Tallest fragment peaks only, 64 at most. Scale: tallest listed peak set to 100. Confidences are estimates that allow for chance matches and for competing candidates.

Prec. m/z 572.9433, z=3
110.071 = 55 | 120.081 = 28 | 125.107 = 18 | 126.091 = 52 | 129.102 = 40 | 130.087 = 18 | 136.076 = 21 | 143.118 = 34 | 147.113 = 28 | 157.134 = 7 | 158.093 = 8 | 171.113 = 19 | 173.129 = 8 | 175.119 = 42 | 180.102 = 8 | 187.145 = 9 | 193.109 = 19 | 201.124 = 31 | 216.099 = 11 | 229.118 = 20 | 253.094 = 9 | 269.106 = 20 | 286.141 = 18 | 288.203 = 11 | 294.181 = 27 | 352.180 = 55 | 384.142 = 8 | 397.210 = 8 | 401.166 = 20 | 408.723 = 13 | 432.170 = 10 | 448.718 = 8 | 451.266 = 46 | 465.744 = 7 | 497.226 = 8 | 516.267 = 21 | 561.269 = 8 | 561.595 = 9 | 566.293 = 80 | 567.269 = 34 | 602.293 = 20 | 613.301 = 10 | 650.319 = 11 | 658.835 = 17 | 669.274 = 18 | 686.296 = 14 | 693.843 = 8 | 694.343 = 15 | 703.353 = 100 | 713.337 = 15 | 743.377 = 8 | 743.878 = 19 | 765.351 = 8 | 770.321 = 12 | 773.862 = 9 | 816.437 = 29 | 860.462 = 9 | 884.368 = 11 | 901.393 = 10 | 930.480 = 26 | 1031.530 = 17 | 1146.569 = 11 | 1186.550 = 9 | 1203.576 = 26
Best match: (ac)-KDDLGDTNLHDYLR
Confidence: 0.99
Modifications: acetylation on the N-terminus | Theoretical neutral mass: 1715.8115 Da | Mass error: -2.0 ppm | Share of listed intensity explained: 68% | From protein: GTPase IMAP family member 4 (GIMAP4, Q9NUV9) | Protein positions: 156-169 | Organism: Homo sapiens | Precursor neutral mass: 1715.808 Da
Peak labels: 703.353 is y(5) | 566.293 is y(4) | 352.180 is y(5)++ | 110.071 is imm(H) | 451.266 is y(3) | 175.119 is y(1) | 143.118 is a(1) | 567.269 is prec-NH3+++ | 201.124 is internal DL-CO | 816.437 is y(6) | 930.480 is y(7) | 1203.576 is y(10) | 136.076 is imm(Y) | 516.267 is y(8)++ | 401.166 is b(3) | 602.293 is y(10)++ | 229.118 is internal DL | 171.113 is b(1) | 669.274 is b(6)-NH3 | 286.141 is b(2) | 1031.530 is y(8) | 658.835 is y(11)++ | 686.296 is b(6) | 408.723 is y(6)++ | 770.321 is b(7)-NH3 | 884.368 is b(8)-NH3 | 650.319 is y(11)-NH3++ | 288.203 is y(2) | 216.099 is internal TN | 901.393 is b(8) | 253.094 is internal HD | 1186.550 is y(10)-NH3 | 773.862 is y(13)++ | 497.226 is b(4)-NH3 | 158.093 is y(1)-NH3 | 384.142 is b(3)-NH3 | 765.351 is y(13)-NH3++ | 465.744 is y(7)++

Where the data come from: The sample is from Homo sapiens. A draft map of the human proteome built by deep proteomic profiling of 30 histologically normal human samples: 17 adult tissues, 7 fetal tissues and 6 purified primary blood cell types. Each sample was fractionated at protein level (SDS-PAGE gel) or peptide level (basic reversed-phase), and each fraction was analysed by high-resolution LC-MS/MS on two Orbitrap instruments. Sample conditions: clinical group: histologically normal; time: adult; material: natural killer cells; extract: SDS-PAGE gel protein fractionation; method: gel fractionation, LTQ Orbitrap Elite; fraction: 16. The enzyme used for digestion was trypsin. Precursor fragmentation: HCD.